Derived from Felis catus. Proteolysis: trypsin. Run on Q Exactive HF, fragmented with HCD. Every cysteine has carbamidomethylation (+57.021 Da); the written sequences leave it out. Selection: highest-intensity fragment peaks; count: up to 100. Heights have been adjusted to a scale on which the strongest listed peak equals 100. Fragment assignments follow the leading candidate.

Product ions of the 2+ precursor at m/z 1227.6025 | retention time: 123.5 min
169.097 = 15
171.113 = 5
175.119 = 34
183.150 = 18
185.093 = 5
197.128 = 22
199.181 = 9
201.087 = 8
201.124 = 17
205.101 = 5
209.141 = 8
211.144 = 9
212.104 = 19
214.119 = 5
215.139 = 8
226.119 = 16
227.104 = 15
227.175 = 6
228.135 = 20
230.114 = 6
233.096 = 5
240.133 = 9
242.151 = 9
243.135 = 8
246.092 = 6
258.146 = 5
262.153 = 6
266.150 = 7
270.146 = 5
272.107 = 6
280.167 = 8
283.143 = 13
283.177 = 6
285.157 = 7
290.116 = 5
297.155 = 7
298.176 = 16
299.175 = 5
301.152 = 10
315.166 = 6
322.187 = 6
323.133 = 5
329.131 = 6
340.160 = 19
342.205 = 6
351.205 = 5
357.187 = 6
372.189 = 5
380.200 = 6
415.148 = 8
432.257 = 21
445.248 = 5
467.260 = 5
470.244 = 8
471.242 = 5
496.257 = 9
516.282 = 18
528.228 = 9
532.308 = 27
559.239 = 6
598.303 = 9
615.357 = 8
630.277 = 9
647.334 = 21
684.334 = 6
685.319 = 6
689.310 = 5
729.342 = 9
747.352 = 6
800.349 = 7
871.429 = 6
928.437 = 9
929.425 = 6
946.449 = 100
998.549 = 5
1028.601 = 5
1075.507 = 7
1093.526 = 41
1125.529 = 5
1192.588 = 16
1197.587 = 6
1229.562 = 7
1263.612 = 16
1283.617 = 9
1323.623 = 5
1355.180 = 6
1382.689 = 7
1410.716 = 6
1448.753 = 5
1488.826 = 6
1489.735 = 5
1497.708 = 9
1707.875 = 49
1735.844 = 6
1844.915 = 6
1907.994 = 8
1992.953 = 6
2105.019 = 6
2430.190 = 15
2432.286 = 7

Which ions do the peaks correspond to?
532.31 [y5], 647.33 [y6 +D], 946.45 [y9 +PSD], 1093.53 [y10 +F], 1192.59 [y11 +V], 1263.61 [y12 +A], 1410.72 [y13 +F], 1497.71 [y14 +S], 1707.88 [y16 +PI], 1907.99 [y18 +TV], 171.11 [b2 +GI], 228.14 [b3 +G], 747.35 [b8], 258.15 [y2-NH3], 928.44 [y9-H2O], 929.43 [y9-NH3], 1075.51 [y10-H2O], 630.28 [b7-H2O], 729.34 [b8-H2O], 246.09 [GMG internal], 272.11 [GMT-H2O internal], 280.17 [TVP-H2O internal], 290.12 [GMT internal], 298.18 [TVP internal], 415.15 [PSDD internal], 445.25 [PISF internal], 516.28 [PISFA internal]

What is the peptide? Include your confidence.
GIGMGMTVPISFAVFPSDDGSLQK (99%)